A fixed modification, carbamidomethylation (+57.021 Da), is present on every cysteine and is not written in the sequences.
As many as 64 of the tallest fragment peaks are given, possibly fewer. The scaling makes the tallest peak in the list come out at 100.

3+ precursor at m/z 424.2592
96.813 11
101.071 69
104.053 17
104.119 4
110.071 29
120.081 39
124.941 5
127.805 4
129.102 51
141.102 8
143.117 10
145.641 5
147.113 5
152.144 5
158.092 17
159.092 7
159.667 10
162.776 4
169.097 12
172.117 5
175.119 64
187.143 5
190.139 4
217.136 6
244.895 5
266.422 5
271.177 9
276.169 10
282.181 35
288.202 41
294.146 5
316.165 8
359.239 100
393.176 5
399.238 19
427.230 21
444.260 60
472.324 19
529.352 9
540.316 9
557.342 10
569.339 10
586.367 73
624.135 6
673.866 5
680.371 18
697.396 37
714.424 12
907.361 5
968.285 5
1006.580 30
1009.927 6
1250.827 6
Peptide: KFPAIQNLALR - 0.99
Elemental formula: C59H99N17O14
Monoisotopic mass: 1269.7557 Da
Error: +0.0 ppm
Matched intensity: 68%
Bonds covered: 8 of 10
Protein match: Monocyte differentiation antigen CD14 (CD14, P08571)
Position in protein: 220-230
Termini: one end was not made by the enzyme
Interpreted peaks:
mz,ion
359.24,y3
586.37,y5
101.07,Imm-Q
175.12,y1
444.26,b4
288.20,y2
120.08,Imm-F
697.40,y6-NH3
282.18,internal PAI
427.23,b4-NH3
472.32,y4
158.09,y1-NH3
169.10,internal PA
714.42,y6
276.17,b2
557.34,b5
569.34,y5-NH3
529.35,a5
271.18,y2-NH3
540.32,b5-NH3
141.10,internal PA-CO
316.17,internal FPA

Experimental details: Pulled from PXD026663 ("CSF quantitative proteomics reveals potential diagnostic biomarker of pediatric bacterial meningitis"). The sample was sourced from Homo sapiens. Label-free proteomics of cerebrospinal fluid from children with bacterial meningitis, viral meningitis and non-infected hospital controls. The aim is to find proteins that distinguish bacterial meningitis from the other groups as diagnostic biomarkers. Conditions of this sample: material: cerebrospinal fluid. Proteolysis was carried out with trypsin. Data were collected on Q Exactive. Charge deconvolution was applied to those fragments whose charge was readable.